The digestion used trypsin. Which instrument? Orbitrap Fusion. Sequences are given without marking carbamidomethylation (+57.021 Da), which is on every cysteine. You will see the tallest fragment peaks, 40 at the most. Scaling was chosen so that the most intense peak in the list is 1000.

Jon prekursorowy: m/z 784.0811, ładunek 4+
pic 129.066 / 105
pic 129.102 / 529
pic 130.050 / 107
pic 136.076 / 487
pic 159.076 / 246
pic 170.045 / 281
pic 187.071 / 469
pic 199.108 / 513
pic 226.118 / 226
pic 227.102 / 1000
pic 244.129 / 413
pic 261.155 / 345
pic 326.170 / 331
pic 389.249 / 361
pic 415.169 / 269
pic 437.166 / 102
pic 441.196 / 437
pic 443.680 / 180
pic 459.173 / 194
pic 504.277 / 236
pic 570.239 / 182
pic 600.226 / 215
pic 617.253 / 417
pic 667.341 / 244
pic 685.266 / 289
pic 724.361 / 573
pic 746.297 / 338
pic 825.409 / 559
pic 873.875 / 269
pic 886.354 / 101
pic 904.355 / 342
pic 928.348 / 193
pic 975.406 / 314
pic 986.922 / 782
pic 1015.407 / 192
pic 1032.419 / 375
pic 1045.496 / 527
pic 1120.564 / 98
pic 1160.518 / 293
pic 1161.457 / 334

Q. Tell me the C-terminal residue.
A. The residue is lysine (K).

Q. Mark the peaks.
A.
y2 +NK: 261.155
y3 +K: 389.249
y4 +D: 504.277
y5 +Y: 667.341
y6 +G: 724.361
y7 +T: 825.409
y9 +GY: 1045.496
y10 +N(deam): 1160.518
y15^2: 873.875
y17^2 +PE: 986.922
b2 +KD: 244.129
b6: 617.253
b7 +E: 746.297
b9 +TG: 904.355
b10 +A: 975.406
b11 +G: 1032.419
b12 +E: 1161.457
y1-H2O: 129.102
b2-H2O: 226.118
b2-NH3: 227.102
b6-NH3: 600.226
b8-H2O^2: 415.169
b9-H2O: 886.354
b9-H2O^2: 443.680
b11-NH3: 1015.407
int. GA: 129.066
int. TG: 159.076
int. GE: 187.071
int. PEV: 326.170
int. N(deam)GYT: 437.166
int. PEVD: 441.196
int. VDED: 459.173
int. PEVDE: 570.239
int. PEVDED: 685.266
immonium Y: 136.076

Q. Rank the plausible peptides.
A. KDDSGNETGAGEPEVDEDQN(deam)GYTGYDKNK
Reliability: very strong, 98%
Runners-up: none close

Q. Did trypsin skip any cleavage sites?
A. 2 missed: after K1 and K27.

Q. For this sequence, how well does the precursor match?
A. Error in ppm: +1.2 (calculated m/z 784.0802).

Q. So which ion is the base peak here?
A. Peak m/z 227.102 -> b2-NH3: the first 2 residues (KD), charge 1+ after loss of ammonia.